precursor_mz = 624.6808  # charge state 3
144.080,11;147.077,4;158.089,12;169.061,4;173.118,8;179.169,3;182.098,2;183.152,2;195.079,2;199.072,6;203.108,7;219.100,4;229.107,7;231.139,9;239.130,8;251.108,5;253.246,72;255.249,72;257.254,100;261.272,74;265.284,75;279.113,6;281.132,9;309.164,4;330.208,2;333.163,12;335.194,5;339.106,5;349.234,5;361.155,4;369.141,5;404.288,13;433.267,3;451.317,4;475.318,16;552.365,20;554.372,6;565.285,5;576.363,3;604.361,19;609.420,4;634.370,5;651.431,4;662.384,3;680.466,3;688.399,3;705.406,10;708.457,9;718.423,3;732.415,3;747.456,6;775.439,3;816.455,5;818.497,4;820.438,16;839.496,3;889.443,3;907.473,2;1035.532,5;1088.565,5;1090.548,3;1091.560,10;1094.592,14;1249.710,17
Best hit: (+304.21)-VAETDSQEGVTK(+304.21)
Match probability: 99%
Theoretical neutral mass: 1871.0133 Da; Precursor error: +3.9 ppm; Intensity explained: 16%; Bonds covered: 11 of 11; Precursor neutral mass: 1871.021 Da
Assigned peaks:
552.365  y2
604.361  b3
475.318  b2
820.438  b5
404.288  b1
705.406  b4
708.457  y4
1035.532  b7
451.317  y1
651.431  y3
576.363  a3
889.443  b6-H2O
907.473  b6
Probably co-isolated: (+304.21)-ESLLAEQR (2+), giving b3 634.370, b4 747.456, y7 816.455, b5 818.497

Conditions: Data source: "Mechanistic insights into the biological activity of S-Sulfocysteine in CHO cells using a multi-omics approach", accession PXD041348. Species sampled: Cricetulus griseus. Sample details: run type: fraction series; strain: CHO-K1 GS; material: cells; extract: tryptic peptides, high pH reversed-phase fraction; fraction: fraction 1. Enzyme: trypsin. Data acquired on timsTOF Pro.